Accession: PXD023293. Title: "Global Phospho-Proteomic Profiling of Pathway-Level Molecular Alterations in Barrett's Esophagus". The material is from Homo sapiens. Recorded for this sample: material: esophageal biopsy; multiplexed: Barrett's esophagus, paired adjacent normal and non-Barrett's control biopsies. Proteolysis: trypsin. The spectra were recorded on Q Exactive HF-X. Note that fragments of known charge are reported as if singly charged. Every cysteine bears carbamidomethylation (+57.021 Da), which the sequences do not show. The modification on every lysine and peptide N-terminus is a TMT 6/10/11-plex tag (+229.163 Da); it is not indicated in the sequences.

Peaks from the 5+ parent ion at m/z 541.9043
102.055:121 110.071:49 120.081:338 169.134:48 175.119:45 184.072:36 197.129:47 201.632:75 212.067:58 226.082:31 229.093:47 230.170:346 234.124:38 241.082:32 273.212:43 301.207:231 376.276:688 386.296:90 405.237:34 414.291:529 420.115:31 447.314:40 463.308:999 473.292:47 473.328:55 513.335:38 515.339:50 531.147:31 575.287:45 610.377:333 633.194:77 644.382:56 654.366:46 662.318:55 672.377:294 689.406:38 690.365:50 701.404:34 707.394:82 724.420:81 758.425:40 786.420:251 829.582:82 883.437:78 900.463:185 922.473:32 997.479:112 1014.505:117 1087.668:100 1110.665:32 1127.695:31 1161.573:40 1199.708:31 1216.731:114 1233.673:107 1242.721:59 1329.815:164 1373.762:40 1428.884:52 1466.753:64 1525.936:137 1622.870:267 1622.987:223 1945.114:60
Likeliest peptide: ESESVDKVMDQKEHK
Confidence in the match: 99%
Other candidates: nothing close
PTMs: only the fixed ones | Elemental formula: C105[13C]16H201N25[15N]4O37S | Explained intensity: 21% | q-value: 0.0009 | Organism: Homo sapiens | Neutral mass: 2704.485 Da | Order not shown by the fragments: E1-E3, D6-K7, Q11-E13
Explained peaks:
376.276 → y1
513.335 → y2
1127.695 → y5
1242.721 → y6
1373.762 → y7
1945.114 → y10
575.287 → b3
662.318 → b4
1233.673 → b7
1110.665 → y5-NH3
102.055 → imm E
110.071 → imm H
230.170 → tag ion